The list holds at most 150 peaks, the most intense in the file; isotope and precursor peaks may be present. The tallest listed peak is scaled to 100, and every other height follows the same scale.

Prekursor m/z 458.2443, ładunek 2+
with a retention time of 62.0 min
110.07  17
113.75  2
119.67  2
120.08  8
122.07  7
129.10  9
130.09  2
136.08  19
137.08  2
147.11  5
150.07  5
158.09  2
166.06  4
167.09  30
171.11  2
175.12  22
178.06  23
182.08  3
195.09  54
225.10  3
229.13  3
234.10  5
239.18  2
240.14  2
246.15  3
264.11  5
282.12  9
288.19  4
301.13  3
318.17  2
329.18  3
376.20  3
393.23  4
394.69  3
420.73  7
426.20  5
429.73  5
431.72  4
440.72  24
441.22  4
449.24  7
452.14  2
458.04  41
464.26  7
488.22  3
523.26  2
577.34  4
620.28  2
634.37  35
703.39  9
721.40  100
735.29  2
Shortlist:
#1 GHSGLAFAR | 99%
Formula: C40H62N14O11; Mass error: +2.0 ppm; Share of listed intensity explained: 65%; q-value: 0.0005; From protein: Large ribosomal subunit protein uL13m (MRPL23, Q12487); Protein positions: 6-14; Taxon: Saccharomyces cerevisiae; Order taken from the database: none
Assignments:
Imm-H 110.07
Imm-F 120.08
y_1-NH3 158.09
a_2 167.09
internal GL 171.11
y_1 175.12
b_2 195.09
internal HS 225.10
y_2-NH3 229.13
y_2 246.15
b_3-H2O 264.11
b_3 282.12
internal SGLA 329.18
y_3-NH3 376.20
y_3 393.23
y_8-H2O++ 420.73
y_8++ 429.73
p-H2O++ 449.24
y_4 464.26
b_6 523.26
y_5 577.34
y_6 634.37
y_7-H2O 703.39
y_7 721.40

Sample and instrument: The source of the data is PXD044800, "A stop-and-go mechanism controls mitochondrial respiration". Species: Saccharomyces cerevisiae. Conditions of this sample: material: mitochondria. Digestion enzyme: trypsin. The measurements were made on Orbitrap Exploris 480.